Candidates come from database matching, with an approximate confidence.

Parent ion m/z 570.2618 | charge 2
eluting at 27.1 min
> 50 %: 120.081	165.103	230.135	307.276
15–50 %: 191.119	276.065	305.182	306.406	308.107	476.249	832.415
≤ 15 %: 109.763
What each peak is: 305.182 [y3 +SAK], 476.249 [y5 +GN], 832.415 [y8 +DLQ], 308.107 [b2 +FC[Carbamidomethyl]], 276.065 [C[Carbamidomethyl]D internal], 120.081 [imm. F]
Peptide matches:
* FC[Carbamidomethyl]DLQGNSAK	fairly confident
Measured neutral mass: 1138.509 Da

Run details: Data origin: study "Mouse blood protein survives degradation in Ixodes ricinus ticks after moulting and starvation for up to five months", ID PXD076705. Origin (species): Ixodes ricinus. Sample details: material: whole tick protein extract (pooled ticks). Protease: trypsin. The instrument in this experiment was Q Exactive HF; ions were fragmented by HCD.